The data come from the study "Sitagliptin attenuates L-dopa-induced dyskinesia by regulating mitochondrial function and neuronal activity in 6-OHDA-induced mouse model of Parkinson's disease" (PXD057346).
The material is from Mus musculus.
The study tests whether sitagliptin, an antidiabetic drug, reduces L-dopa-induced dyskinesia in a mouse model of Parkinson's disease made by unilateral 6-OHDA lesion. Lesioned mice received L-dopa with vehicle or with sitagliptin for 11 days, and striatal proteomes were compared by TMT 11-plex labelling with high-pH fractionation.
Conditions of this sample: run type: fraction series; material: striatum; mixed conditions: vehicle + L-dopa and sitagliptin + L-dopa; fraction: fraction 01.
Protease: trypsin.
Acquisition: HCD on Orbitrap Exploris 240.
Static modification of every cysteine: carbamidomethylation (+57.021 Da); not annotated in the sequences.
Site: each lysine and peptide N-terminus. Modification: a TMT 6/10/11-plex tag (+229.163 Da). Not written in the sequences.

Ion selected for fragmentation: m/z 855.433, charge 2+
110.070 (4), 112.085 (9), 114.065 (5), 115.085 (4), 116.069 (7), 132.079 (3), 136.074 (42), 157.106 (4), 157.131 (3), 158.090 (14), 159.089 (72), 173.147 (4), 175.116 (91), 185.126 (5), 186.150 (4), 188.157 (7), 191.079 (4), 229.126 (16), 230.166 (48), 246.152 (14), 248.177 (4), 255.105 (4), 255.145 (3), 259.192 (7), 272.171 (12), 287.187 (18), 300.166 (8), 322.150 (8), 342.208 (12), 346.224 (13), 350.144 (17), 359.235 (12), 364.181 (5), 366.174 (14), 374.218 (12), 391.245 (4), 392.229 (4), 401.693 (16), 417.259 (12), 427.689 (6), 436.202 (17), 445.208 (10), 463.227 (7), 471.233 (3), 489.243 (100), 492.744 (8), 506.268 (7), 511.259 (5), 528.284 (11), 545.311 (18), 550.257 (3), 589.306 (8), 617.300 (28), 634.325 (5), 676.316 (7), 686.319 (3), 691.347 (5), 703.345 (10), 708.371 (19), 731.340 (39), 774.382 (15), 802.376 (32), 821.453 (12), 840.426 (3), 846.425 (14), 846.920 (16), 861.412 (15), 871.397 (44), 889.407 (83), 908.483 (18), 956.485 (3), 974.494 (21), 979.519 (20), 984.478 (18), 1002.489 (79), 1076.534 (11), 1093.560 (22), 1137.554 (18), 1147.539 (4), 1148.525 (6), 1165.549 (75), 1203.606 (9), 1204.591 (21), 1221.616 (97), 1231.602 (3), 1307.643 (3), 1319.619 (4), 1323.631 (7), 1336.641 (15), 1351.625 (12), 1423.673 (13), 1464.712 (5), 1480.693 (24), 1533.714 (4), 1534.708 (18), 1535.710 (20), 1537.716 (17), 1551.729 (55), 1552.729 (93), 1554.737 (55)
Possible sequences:
#1 GSDQNASLYWLAR	99%
Modifications: only the fixed ones
Backbone bonds with an ion: 12 of 12
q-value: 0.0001
Species: Mus musculus
Residues the ladder does not order: none
Fragment assignments: 112.085 -> imm(R-NH3); 136.074 -> imm(Y); 157.106 -> y1-H2O+; 157.131 -> internal LA-CO; 158.090 -> y1-NH3+; 159.089 -> imm(W); 175.116 -> y1+; 185.126 -> internal LA; 229.126 -> y2-NH3+; 230.166 -> whole tag; 246.152 -> y2+; 259.192 -> a1+; 272.171 -> internal WL-CO; 287.187 -> b1+; 300.166 -> internal WL; 322.150 -> internal YW-CO; 342.208 -> y3-NH3+; 346.224 -> a2+; 350.144 -> internal YW; 359.235 -> y3+; 364.181 -> internal SLY; 374.218 -> b2+; 463.227 -> internal LYW; 471.233 -> b3-H2O+; 489.243 -> b3+; 528.284 -> y4-NH3+; 545.311 -> y4+; 550.257 -> internal SLYW; 589.306 -> a4+; 617.300 -> b4+; 691.347 -> y5-NH3+; 703.345 -> a5+; 708.371 -> y5+; 731.340 -> b5+; 774.382 -> a6+; 802.376 -> b6+; 821.453 -> y6+; 846.425 -> precursor-H2O++; 846.920 -> precursor-NH3++; 861.412 -> a7+; 871.397 -> b7-H2O+; 889.407 -> b7+; 908.483 -> y7+; 974.494 -> a8+; 979.519 -> y8+; 984.478 -> b8-H2O+; 1002.489 -> b8+; 1076.534 -> y9-NH3+; 1093.560 -> y9+; 1137.554 -> a9+; 1147.539 -> b9-H2O+; 1148.525 -> b9-NH3+; 1165.549 -> b9+; 1203.606 -> y10-H2O+; 1204.591 -> y10-NH3+; 1221.616 -> y10+; 1319.619 -> y11-NH3+; 1323.631 -> a10+; 1336.641 -> y11+; 1351.625 -> b10+; 1423.673 -> y12+; 1464.712 -> b11+